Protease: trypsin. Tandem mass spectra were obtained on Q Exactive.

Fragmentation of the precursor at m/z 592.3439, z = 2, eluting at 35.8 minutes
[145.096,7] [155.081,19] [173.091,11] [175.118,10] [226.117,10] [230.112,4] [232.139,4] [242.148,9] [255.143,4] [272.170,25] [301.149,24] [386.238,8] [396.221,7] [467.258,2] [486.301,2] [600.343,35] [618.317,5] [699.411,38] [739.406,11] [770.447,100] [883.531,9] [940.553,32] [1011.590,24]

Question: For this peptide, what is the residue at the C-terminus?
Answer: R, arginine.

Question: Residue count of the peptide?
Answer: Length: 12 residues.

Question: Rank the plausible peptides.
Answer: ATAGIAVNTIPR
ID confidence: 99%

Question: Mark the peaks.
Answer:
770.447  y(7)
699.411  y(6)
600.343  y(5)
940.553  y(9)
272.170  y(2)
301.149  b(4)
1011.590  y(10)
155.081  b(2)-H2O
173.091  b(2)
175.118  y(1)
226.117  b(3)-H2O
883.531  y(8)
242.148  int. AGI
396.221  b(5)-H2O
145.096  a(2)
255.143  y(2)-NH3
230.112  int. TAG
486.301  y(4)
467.258  b(6)-H2O

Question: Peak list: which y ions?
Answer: y1, y2, y4, y5, y6, y7, y8, y9 and y10.

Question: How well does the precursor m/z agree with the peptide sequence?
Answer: Since the calculated m/z is 592.3433, the error works out to +1.0 ppm.

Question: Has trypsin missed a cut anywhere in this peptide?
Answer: None were missed.

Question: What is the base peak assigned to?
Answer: The ion y(7) gives the peak at m/z 770.447; it corresponds to the last 7 residues (AVNTIPR), charge 1+.